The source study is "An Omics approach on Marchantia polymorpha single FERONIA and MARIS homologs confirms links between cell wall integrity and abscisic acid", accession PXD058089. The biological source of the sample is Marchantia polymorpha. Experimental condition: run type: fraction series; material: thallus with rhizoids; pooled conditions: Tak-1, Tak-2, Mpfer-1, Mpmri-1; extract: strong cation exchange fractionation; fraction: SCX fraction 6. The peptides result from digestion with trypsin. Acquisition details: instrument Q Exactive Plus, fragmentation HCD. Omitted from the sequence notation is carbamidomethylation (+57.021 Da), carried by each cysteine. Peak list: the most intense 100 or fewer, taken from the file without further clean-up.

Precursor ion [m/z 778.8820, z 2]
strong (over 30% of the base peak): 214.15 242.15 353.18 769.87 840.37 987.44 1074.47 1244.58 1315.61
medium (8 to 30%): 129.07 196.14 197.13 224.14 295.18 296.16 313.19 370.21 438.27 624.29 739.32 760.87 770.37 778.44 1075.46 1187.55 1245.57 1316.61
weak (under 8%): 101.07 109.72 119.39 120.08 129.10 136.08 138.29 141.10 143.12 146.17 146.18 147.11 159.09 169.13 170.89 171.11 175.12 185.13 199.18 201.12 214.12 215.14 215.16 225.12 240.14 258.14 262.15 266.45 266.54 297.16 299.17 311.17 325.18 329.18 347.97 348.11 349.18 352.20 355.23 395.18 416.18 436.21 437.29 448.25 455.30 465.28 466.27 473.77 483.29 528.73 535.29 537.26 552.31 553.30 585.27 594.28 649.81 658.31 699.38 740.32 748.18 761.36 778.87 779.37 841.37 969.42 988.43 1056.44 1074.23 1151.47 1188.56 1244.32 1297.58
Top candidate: QIAGLSFTDSTSSSR, 0.99
Molecular formula: C64H105N19O26; Theoretical neutral mass: 1555.7478 Da; Mass error: +1.0 ppm; Backbone bonds with an ion: 13 of 14; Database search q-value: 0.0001; From protein: BRO1 domain-containing protein (Mp_3g15580, A0AAF6B155); Protein positions: 719-733; Protein's organism: Marchantia polymorpha; Observed mass: 1555.749 Da
Peaks accounted for:
y10 1074.47
parent-H2O++ 769.87
y13 1315.61
a2 214.15
y9 987.44
b4-NH3 353.18
y12 1244.58
y8 840.37
b2 242.15
parent-H2O++ isotope 770.37
b3-NH3 296.16
y6 624.29
y13 isotope 1316.61
y10 isotope 1075.46
y7 739.32
y11 1187.55
b2-H2O 224.14
b3 313.19
b4 370.21
internal AG 129.07
b3-H2O 295.18
y1 175.12
b4-H2O 352.20
y9 isotope 988.43
y4 436.21
a5 455.30
b5-NH3 466.27
a1 101.07
b5 483.29
b6-NH3 553.30
b2-NH3 225.12
b5-H2O 465.28
immonium F 120.08
y5 537.26
y10-H2O++ 528.73
internal GLS 258.14
y3 349.18
b6-H2O 552.31
y8 isotope 841.37
internal AGLS 329.18
internal GL-CO 143.12
y2 262.15
y7 isotope 740.32
internal IAGL 355.23
y11 isotope 1188.56
internal GL 171.11
b7-H2O 699.38
internal LS 201.12
y13++ 658.31
y9-H2O 969.42
y11++ 594.28
a2 isotope 215.16
internal GLS-H2O 240.14
internal IA 185.13
b3-NH3 isotope 297.16